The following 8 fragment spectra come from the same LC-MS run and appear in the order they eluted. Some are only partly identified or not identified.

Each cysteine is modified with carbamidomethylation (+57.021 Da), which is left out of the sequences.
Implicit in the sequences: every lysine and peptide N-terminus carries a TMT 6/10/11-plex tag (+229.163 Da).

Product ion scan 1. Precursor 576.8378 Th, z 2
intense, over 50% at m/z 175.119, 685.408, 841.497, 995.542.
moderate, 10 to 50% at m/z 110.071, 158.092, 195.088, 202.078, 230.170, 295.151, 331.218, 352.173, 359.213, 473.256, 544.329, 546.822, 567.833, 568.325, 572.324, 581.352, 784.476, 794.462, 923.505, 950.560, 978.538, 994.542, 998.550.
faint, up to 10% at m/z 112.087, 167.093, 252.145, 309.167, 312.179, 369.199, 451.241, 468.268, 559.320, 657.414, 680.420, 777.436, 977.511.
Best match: ENVIVGHR 99%
Molecular formula: C47[13C]4H86N15[15N]O14 | Intensity explained: 71% | Measured neutral mass: 1151.661 Da | Order not fixed by the main ion series: none
Interpreted peaks:
imm H 110.07
imm R-NH3 112.09
y1-NH3 158.09
int GH-CO 167.09
y1 175.12
int GH 195.09
intact tag 230.17
y2-NH3 295.15
y2 312.18
a1 331.22
y3-NH3 352.17
b1 359.21
y3 369.20
y4-NH3 451.24
y4 468.27
b2 473.26
a3 544.33
parent-H2O++ 567.83
parent-NH3++ 568.33
b3 572.32
y5 581.35
a4 657.41
y6 680.42
b4 685.41
y7-NH3 777.44
b5 784.48
y7 794.46
b6 841.50

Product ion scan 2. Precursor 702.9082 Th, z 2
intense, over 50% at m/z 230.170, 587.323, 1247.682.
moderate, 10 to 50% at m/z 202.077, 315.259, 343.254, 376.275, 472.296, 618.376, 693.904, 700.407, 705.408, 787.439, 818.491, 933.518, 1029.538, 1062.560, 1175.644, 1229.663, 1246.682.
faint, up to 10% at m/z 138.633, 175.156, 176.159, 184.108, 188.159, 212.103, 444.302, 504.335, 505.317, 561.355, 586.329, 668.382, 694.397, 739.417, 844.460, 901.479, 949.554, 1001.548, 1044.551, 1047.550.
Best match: LEDLSGGQK 60% or LDELSGGQK 15%
Two adjacent residues could be the other way round.
Measured neutral mass: 1403.802 Da
Interpreted peaks for the first candidate:
intact tag 230.17
a1 315.26
b1 343.25
y1 376.28
a2 444.30
b2 472.30
y2 504.34
y3 561.36
b3 587.32
y4 618.38
parent-H2O++ 693.90
parent-NH3++ 694.40
b4 700.41
y5 705.41
b5 787.44
y6 818.49
b6 844.46
b7 901.48
y7 933.52
a8 1001.55
b8 1029.54
y8-H2O 1044.55
y8 1062.56

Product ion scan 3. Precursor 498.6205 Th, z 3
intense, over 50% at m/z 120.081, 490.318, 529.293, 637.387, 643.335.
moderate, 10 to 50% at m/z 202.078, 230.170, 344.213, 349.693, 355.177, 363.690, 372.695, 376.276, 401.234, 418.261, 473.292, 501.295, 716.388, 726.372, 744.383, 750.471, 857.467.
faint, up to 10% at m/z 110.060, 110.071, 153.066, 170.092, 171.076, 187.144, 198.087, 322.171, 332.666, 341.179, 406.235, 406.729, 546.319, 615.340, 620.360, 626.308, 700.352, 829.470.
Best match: NGQNTLFNK 99%
Molecular formula: C60[13C]8H110N16[15N]2O19 | Intensity explained: 78% | Measured neutral mass: 1492.840 Da | Order not fixed by the main ion series: none
Interpreted peaks:
imm F 120.08
intact tag 230.17
b1 344.21
y1 376.28
b2 401.23
y2-NH3 473.29
y2 490.32
a3 501.30
b3 529.29
a4 615.34
y3-NH3 620.36
b4-NH3 626.31
y3 637.39
b4 643.34
a5 716.39
b5-H2O 726.37
b5 744.38
y4 750.47
a6 829.47
b6 857.47

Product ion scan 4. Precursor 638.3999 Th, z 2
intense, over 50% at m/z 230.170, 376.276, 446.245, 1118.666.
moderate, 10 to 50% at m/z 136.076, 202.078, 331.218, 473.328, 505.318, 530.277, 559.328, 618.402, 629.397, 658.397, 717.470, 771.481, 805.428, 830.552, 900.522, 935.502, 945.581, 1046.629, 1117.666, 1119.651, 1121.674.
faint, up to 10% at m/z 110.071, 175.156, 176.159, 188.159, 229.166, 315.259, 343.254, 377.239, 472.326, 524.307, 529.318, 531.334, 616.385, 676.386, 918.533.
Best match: TDIVLEK 99%
Molecular formula: C52[13C]8H104N10[15N]2O17 | Intensity explained: 57% | Measured neutral mass: 1274.785 Da | Order not fixed by the main ion series: none
Interpreted peaks:
intact tag 230.17
b1 331.22
y1 376.28
b2 446.25
y2 505.32
a3 531.33
b3 559.33
y3 618.40
parent-H2O++ 629.40
b4 658.40
y4 717.47
b5 771.48
y5 830.55
b6 900.52
y6 945.58

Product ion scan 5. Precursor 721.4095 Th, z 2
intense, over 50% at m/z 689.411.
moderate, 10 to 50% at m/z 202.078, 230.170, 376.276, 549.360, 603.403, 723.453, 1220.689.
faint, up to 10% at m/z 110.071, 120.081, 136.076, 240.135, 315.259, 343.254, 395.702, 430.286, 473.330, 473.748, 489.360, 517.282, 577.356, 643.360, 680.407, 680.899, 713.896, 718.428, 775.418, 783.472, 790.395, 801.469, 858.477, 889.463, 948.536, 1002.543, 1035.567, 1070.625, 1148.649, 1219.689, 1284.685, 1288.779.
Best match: LSFM[Oxidation]DNLK 99%
Molecular formula: C59[13C]8H110N12[15N]2O18S | Intensity explained: 67% | From protein: Phenylacetic acid degradation bifunctional protein PaaZ (paaZ, A0A411DSJ9) | Measured neutral mass: 1440.804 Da | Order not fixed by the main ion series: none
Interpreted peaks:
imm F 120.08
intact tag 230.17
a1 315.26
b1 343.25
y1 376.28
b2 430.29
y2 489.36
a3 549.36
b3 577.36
y3 603.40
parent-CH4SO++ 689.41
y4 718.43
b5-CH4SO 775.42
y5-CH4SO 801.47
b6-CH4SO 889.46
y6-CH4SO 948.54
b7-CH4SO 1002.54
y7-CH4SO 1035.57

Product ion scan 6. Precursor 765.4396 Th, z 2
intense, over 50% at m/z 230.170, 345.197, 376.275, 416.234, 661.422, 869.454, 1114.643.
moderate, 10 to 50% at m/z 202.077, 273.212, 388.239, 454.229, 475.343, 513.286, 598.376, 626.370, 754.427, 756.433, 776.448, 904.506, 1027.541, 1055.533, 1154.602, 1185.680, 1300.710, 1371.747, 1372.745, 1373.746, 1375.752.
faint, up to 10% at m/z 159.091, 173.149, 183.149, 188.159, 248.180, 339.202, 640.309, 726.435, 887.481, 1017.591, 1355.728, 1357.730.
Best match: DAPIQDWVK 99%
Molecular formula: C65[13C]8H114N14[15N]2O19 | Intensity explained: 82% | Measured neutral mass: 1528.865 Da | Order not fixed by the main ion series: none
Interpreted peaks:
imm W 159.09
intact tag 230.17
int PIQ 339.20
b1 345.20
y1 376.28
a2 388.24
b2 416.23
int PIQD 454.23
y2 475.34
b3 513.29
a4 598.38
b4 626.37
int PIQDW 640.31
y3 661.42
a5 726.44
b5 754.43
parent-H2O++ 756.43
y4 776.45
b6 869.45
y5-NH3 887.48
y5 904.51
y6 1017.59
a7 1027.54
b7 1055.53
y7 1114.64
b8 1154.60
y8 1185.68

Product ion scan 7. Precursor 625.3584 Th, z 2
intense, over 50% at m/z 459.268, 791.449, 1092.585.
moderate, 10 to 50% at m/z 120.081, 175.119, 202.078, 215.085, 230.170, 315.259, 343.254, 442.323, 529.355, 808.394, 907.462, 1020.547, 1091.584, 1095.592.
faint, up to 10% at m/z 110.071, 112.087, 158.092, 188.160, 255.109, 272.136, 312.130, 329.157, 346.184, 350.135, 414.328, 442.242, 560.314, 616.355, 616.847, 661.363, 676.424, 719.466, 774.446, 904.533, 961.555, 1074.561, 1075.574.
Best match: LVSFDLGNR 99%
Molecular formula: C53[13C]4H93N14[15N]O16 | Intensity explained: 72% | Measured neutral mass: 1248.702 Da | Order not fixed by the main ion series: none
Interpreted peaks:
imm R-NH3 112.09
imm F 120.08
y1-NH3 158.09
y1 175.12
intact tag 230.17
y2-NH3 272.14
a1 315.26
y3-NH3 329.16
b1 343.25
y3 346.18
int SFD 350.14
a2 414.33
y4-NH3 442.24
b2 442.32
y4 459.27
b3 529.36
parent-H2O++ 616.36
parent-NH3++ 616.85
b4 676.42
b5 791.45
y7 808.39
b6 904.53
y8 907.46
b7 961.56

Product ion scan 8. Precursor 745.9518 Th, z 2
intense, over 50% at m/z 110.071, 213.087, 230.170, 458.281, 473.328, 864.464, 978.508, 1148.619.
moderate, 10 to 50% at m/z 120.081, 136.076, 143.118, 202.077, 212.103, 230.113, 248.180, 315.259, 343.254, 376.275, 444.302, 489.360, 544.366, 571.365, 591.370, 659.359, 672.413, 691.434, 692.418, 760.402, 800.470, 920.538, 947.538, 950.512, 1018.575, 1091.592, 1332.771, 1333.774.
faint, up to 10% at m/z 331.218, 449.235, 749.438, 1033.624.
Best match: IDLTQFAPK 99%
Molecular formula: C64[13C]8H117N13[15N]2O18 | Intensity explained: 42% | Measured neutral mass: 1489.889 Da | Order not fixed by the main ion series: none
Interpreted peaks:
imm F 120.08
intact tag 230.17
a1 315.26
b1 343.25
y1 376.28
b2 458.28
y2 473.33
y3 544.37
b3 571.37
b4 672.41
y4 691.43
b5 800.47
y6 920.54
b6 947.54
b7 1018.58
y7 1033.62

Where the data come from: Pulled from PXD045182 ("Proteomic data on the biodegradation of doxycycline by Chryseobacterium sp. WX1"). Organism: Chryseobacterium sp. P567. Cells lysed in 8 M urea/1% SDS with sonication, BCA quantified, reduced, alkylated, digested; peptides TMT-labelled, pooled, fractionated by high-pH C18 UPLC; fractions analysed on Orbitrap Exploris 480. Sample conditions: strain: WX1; material: cells; time: 24 h; medium: doxycycline degradation medium. Peptides were produced with trypsin as the protease. Acquisition: HCD on Orbitrap Exploris 480.